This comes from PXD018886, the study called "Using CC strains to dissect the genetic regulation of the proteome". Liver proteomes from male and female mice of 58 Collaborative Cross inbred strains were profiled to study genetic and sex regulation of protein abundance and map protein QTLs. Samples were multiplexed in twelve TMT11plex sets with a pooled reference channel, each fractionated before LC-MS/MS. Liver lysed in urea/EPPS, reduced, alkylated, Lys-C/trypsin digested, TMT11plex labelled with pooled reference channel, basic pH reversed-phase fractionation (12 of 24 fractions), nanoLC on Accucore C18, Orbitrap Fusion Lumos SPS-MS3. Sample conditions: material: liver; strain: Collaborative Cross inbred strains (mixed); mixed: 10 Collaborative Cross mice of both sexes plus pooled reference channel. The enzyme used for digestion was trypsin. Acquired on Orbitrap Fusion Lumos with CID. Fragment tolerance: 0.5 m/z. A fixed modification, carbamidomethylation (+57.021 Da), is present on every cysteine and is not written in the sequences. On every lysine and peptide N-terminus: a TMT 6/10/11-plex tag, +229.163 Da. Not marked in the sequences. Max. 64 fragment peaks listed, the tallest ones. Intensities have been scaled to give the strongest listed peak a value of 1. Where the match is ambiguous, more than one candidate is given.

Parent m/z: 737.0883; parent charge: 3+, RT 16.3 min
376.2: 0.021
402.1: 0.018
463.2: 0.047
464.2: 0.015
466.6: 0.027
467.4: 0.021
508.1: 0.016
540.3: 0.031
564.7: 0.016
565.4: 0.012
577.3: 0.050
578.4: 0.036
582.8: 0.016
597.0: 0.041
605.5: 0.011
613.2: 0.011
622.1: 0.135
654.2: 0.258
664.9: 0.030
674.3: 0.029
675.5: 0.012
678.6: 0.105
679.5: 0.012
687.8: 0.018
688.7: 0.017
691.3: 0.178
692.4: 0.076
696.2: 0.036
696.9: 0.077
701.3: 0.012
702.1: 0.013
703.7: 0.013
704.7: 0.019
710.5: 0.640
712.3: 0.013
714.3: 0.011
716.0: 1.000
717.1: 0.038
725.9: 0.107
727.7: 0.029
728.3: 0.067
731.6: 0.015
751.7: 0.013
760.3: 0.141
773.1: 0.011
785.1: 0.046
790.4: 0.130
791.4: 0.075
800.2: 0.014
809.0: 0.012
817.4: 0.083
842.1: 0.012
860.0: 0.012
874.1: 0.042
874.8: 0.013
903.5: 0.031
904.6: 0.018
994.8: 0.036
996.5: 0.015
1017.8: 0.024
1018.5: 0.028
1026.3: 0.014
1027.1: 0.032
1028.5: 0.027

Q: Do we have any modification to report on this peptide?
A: Yes (oxidation on M5).

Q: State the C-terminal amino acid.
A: Lysine [K].

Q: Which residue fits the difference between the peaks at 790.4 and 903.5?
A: For a gap of 113.1, the match is leucine or isoleucine (L/I), with residue mass 113.1.

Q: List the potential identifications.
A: KSEEM[+15.9949]LNIVNNSK (secure, 99%)

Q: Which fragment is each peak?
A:
| m/z | ion |
|---|---|
| 376.2 | y1 |
| 463.2 | y2 |
| 577.3 | y3 |
| 691.3 | y4 |
| 790.4 | y5 |
| 903.5 | y6 |
| 540.3 | b5++ |
| 654.2 | b7++ |
| 710.5 | b8++ |
| 760.3 | b9++ |
| 817.4 | b10++ |
| 874.1 | b11++ |
| 464.2 | y2 iso1 |
| 692.4 | y4 iso1 |
| 791.4 | y5 iso1 |
| 904.6 | y6 iso1 |

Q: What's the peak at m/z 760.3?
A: The signal at m/z 760.3 corresponds to b9++, namely the first 9 residues (KSEEMLNIV), charge 2+.